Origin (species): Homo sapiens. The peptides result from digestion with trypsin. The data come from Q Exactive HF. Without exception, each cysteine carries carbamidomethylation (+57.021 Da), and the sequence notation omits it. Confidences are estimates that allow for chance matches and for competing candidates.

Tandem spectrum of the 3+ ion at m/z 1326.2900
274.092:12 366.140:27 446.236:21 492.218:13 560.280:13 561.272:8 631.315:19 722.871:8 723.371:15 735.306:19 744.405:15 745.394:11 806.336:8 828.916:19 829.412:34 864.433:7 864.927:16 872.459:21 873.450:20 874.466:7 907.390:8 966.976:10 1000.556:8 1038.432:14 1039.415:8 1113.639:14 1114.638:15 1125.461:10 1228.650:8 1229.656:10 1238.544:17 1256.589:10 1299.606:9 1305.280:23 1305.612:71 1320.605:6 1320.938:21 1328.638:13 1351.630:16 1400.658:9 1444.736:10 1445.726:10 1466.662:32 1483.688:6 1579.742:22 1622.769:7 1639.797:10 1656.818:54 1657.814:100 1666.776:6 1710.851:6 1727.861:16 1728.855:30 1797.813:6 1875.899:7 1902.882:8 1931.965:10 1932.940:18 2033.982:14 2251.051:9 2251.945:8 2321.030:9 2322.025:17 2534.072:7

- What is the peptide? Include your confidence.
    YRGDQDATMSILDISMM(ox)TGFAPDTDDLKQLANGVDR, probability 85%
  YRGDQDATMSILDISM(ox)MTGFAPDTDDLKQLANGVDR, probability 10%

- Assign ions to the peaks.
  - y(4), 446.236
- b(4), 492.218
- y(5), 560.280
- y(6), 631.315
- y(13)^2+, 722.871
- y(13)^2+ M+1, 723.371
- b(6), 735.306
- y(7), 744.405
- b(7), 806.336
- y(15)^2+, 828.916
- y(15)^2+ M+1, 829.412
- y(16)^2+, 864.433
- y(8), 872.459
- b(8), 907.390
- y(9), 1000.556
- b(9), 1038.432
- y(10), 1113.639
- y(10) M+1, 1114.638
- b(10), 1125.461
- y(11), 1228.650
- y(11) M+1, 1229.656
- b(11), 1238.544
- prec-NH3^3+, 1320.605
- prec-NH3^3+ M+1, 1320.938
- b(12), 1351.630
- y(13), 1444.736
- b(13), 1466.662
- b(14), 1579.742
- y(15)-NH3, 1639.797
- y(15), 1656.818
- y(15) M+1, 1657.814
- b(15), 1666.776
- y(16), 1727.861
- y(16) M+1, 1728.855
- b(16), 1797.813
- y(18), 1931.965
- b(21), 2321.030
- b(21) M+1, 2322.025